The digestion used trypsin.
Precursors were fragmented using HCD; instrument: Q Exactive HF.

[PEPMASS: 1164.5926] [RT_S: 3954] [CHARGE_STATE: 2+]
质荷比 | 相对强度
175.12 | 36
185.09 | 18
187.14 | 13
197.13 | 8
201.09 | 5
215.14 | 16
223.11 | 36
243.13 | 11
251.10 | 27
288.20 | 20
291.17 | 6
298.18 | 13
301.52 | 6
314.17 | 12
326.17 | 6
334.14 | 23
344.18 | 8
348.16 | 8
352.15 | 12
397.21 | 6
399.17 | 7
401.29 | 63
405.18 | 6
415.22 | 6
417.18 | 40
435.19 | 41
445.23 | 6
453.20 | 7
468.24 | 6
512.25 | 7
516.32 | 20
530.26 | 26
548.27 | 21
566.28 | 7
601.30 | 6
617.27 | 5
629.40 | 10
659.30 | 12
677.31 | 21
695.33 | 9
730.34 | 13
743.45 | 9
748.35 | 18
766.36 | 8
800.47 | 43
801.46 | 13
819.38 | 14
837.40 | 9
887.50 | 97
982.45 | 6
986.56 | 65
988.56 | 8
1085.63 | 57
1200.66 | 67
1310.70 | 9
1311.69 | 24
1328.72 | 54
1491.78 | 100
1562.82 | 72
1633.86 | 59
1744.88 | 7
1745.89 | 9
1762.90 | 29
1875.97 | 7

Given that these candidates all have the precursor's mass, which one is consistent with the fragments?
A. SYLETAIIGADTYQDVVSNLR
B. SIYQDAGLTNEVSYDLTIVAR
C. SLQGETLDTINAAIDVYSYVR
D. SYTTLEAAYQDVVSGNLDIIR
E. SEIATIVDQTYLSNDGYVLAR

Final answer: D, SYTTLEAAYQDVVSGNLDIIR. Count the b and y ions that match: 3 for A, 1 for B, 1 for C, 23 for D and 1 for E.

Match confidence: 0.99
Explained peaks:
| m/z | ion |
|---|---|
| 1491.78 | y13 |
| 887.50 | y8 |
| 1562.82 | y14 |
| 1200.66 | y11 |
| 986.56 | y9 |
| 401.29 | y3 |
| 1633.86 | y15 |
| 1085.63 | y10 |
| 1328.72 | y12 |
| 800.47 | y7 |
| 435.19 | b4-H2O |
| 175.12 | y1 |
| 223.11 | a2 |
| 1762.90 | y16 |
| 251.10 | b2 |
| 1311.69 | y12-NH3 |
| 334.14 | b3-H2O |
| 548.27 | b5-H2O |
| 677.31 | b6-H2O |
| 288.20 | y2 |
| 516.32 | y4 |
| 748.35 | b7-H2O |
| 215.14 | internal TL |
| 819.38 | b8-H2O |
| 187.14 | internal TL-CO |
| 352.15 | b3 |
| 314.17 | internal LEA |
| 243.13 | internal LE |
| 629.40 | y5 |
| 695.33 | b6 |
| 1745.89 | y16-H2O M+1 |
| 743.45 | y6 |
| 1310.70 | y12-H2O |
| 837.40 | b8 |
| 766.36 | b7 |
| 344.18 | internal TLE |
| 197.13 | internal TL-H2O |
| 453.20 | b4 |
| 1744.88 | y16-H2O |
| 566.28 | b5 |
| 445.23 | internal TTLE |
| 415.22 | internal TLEA |
| 982.45 | b9-H2O |
| 326.17 | internal TLE-H2O |
| 201.09 | internal EA |